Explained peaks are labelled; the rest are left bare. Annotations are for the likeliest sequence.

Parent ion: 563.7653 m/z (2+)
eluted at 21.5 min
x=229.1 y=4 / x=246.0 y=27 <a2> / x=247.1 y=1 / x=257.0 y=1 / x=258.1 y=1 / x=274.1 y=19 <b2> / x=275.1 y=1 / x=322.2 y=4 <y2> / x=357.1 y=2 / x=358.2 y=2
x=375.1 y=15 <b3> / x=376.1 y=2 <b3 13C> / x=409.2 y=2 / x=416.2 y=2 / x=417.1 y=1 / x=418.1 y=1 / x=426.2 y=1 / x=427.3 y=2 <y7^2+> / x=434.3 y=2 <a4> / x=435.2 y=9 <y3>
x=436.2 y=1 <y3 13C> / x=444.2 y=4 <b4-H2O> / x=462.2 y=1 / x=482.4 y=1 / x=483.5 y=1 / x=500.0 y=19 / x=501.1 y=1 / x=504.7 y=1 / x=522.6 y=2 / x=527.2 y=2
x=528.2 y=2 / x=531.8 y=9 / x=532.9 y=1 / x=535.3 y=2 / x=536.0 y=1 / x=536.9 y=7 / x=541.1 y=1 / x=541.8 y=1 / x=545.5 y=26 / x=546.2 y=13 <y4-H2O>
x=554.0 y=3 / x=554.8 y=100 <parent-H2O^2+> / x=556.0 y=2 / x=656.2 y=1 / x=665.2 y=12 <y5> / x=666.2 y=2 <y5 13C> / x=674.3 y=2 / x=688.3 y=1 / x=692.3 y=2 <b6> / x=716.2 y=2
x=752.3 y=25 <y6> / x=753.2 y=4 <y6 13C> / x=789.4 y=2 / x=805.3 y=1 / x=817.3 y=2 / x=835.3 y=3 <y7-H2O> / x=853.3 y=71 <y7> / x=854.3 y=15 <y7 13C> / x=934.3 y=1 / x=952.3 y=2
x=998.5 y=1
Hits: {"C[+57.0215]LTSTEIM[+15.9949]R": "99%"}
Formula: C44H79N13O17S2 | Matched intensity: 74% | Bonds covered: 5 of 8 | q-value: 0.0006 | Precursor neutral mass: 1125.516 Da

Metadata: Sample details: run type: standard; material: synthetic tryptic peptide pool. Acquisition: CID on Orbitrap Fusion ETD. The fragment scans are low resolution (about ±0.5 m/z). Sample: chemically synthesised peptides.